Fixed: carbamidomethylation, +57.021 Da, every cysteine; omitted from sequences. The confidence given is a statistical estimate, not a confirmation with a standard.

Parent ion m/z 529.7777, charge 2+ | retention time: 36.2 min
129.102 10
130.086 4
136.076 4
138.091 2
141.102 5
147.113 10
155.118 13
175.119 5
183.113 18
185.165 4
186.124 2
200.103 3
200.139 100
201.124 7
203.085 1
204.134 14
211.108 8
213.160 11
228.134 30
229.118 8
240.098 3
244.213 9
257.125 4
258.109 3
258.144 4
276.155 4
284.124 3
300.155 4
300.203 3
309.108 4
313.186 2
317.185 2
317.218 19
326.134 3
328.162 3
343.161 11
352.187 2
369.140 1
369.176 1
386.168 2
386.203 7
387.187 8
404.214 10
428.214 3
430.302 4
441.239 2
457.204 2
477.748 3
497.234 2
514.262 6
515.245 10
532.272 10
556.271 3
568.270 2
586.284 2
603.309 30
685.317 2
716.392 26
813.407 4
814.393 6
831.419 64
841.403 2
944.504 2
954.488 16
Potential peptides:
1) NLDLAQQEK - confident, 99%
PTMs: none; Elemental formula: C44H75N13O17; Calculated monoisotopic mass: 1057.5404 Da; Bonds covered: 8 of 8; From protein: Myosin heavy chain (EHI_110180, C4LU72); Location: 1849-1857; Organism: Entamoeba histolytica; Stretches of unproven order: none
Fragment ions:
200.139,a2
831.419,y7
228.134,b2
603.309,y5
716.392,y6
343.161,b3
129.102,y1-H2O
532.272,y4
515.245,y4-NH3
404.214,y3
147.113,y1
387.187,y3-NH3
229.118,int. LD
211.108,b2-NH3
201.124,int. LD-CO
386.203,y3-H2O
514.262,y4-H2O
814.393,y7-NH3
130.086,y1-NH3
258.144,y2-H2O
813.407,y7-H2O
257.125,int. QQ
300.155,int. DLA
276.155,y2
200.103,int. AQ
328.162,int. AQQ
428.214,int. DLAQ
240.098,int. QE-H2O
326.134,b3-NH3
258.109,int. QE
944.504,y8
457.204,int. AQQE
586.284,y5-NH3
386.168,int. QQE
313.186,int. LAQ

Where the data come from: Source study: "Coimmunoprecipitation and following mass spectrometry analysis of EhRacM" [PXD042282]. Taxonomy: Entamoeba histolytica HM-1:IMSS. Conditions of this sample: strain: HM-1:IMSS; material: trophozoites; genotype: empty vector (pEhEx-HA mock); treatment: DSP crosslinking; medium: BIS medium; extract: anti-HA co-immunoprecipitation eluate. Enzyme used for proteolysis: trypsin. The spectra were recorded on Orbitrap Fusion Lumos.